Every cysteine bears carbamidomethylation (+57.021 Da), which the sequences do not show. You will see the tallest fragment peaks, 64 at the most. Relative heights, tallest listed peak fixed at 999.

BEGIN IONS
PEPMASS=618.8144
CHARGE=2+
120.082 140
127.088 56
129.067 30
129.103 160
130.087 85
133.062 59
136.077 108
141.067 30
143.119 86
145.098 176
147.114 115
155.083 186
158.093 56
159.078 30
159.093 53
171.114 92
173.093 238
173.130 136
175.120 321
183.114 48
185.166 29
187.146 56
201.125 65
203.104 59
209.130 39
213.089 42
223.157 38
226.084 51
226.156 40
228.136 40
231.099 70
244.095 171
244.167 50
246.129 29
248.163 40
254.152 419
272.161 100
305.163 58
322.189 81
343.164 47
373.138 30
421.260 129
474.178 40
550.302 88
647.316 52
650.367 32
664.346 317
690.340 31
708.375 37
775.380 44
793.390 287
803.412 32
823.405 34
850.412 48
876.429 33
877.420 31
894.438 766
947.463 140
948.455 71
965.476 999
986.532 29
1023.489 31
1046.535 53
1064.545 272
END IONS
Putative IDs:
* ATVATENEVFR: 0.99
Mass error: -0.3 ppm
Explained intensity: 81%
Protein: Gamma-interferon-inducible protein 16 (IFI16, Q16666)
Location: 602-612
Precursor neutral mass: 1235.614 Da
Order not fixed by the main ion series: A1-T2
Matched peaks: F immonium at 120.082, internal VA-CO at 143.119, a2+ at 145.098, b2-H2O+ at 155.083, y1-NH3+ at 158.093, internal VA at 171.114, b2+ at 173.093, internal TV-CO at 173.130, y1+ at 175.120, internal TV-H2O at 183.114, internal TV at 201.125, internal TE-CO at 203.104, internal TE-H2O at 213.089, internal EN-H2O at 226.084, internal TE at 231.099, internal EN at 244.095, a3+ at 244.167, b3-H2O+ at 254.152, b3+ at 272.161, y2-NH3+ at 305.163, y2+ at 322.189, internal NEV at 343.164, internal ENE at 373.138, y3+ at 421.260, y4+ at 550.302, y5-NH3+ at 647.316, y5+ at 664.346, y6-H2O+ at 775.380, y6+ at 793.390, y7-H2O+ at 876.429, y7+ at 894.438, y8-H2O+ at 947.463, y8-NH3+ at 948.455, y8+ at 965.476, y9-H2O+ at 1046.535, y9+ at 1064.545

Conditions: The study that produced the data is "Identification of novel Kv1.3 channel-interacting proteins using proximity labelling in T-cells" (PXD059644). Species sampled: Homo sapiens. Enzyme used for proteolysis: trypsin. Instrument of acquisition: Q Exactive. The software merged each recognised isotope cluster into one peak at charge 1.